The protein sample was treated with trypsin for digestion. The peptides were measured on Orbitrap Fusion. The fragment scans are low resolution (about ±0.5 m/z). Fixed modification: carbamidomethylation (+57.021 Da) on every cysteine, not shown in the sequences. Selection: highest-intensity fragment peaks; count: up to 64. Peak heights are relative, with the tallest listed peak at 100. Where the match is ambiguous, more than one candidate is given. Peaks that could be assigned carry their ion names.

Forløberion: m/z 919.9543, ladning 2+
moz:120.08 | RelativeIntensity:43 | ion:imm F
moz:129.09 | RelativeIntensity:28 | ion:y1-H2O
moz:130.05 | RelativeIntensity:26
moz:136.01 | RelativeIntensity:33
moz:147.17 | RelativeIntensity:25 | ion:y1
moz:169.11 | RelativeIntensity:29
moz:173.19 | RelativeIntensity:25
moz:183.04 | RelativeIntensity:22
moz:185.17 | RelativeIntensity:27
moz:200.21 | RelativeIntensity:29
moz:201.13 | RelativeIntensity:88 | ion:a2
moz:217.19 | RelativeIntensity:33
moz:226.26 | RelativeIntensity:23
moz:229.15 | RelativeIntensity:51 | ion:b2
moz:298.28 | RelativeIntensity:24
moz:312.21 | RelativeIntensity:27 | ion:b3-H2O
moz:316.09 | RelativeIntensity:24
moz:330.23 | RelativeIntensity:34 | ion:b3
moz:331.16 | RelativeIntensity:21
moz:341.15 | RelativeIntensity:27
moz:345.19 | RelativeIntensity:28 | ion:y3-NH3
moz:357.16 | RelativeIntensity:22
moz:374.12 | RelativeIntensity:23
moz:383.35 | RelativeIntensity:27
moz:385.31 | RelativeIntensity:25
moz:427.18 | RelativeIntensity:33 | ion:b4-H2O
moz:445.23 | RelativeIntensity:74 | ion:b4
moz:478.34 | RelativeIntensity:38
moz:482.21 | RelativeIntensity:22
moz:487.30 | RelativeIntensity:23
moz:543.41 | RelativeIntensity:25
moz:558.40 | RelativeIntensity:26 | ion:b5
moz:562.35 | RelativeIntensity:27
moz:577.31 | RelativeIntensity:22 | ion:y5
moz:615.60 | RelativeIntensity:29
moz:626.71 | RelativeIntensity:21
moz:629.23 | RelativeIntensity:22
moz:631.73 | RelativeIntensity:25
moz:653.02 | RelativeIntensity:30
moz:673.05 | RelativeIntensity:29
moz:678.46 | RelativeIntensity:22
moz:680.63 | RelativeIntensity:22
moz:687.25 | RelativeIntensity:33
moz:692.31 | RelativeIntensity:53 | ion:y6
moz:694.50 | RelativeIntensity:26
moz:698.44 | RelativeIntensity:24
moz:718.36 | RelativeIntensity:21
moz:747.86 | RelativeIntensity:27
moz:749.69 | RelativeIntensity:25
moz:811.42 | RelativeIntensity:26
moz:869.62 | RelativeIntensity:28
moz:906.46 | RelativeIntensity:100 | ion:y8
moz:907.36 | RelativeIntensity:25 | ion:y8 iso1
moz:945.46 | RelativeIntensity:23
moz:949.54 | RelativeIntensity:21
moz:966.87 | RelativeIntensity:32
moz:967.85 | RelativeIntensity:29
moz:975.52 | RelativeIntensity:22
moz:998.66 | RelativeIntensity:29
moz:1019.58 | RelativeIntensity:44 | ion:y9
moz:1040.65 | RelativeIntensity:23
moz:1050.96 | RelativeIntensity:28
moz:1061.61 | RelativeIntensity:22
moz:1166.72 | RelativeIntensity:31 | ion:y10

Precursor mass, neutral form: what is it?
1837.894 Da. Working: subtract the proton mass 1.00728 from the m/z, then multiply by 2.

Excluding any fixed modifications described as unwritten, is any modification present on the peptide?
None to report.

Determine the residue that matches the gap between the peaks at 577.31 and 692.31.
The separation is 115.00, consistent with aspartate (D) at residue mass 115.03.

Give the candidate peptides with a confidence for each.
1) DLTDLDFITIDNTNTK [confident, 99%]

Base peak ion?
What appears at m/z 906.46 is y8, namely the last 8 residues (TIDNTNTK), charge 1+.

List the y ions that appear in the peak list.
y1, y5, y6, y8, y9 and y10.

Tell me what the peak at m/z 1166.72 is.
The ion at m/z 1166.72 is y10, corresponding to the last 10 residues (FITIDNTNTK), charge 1+.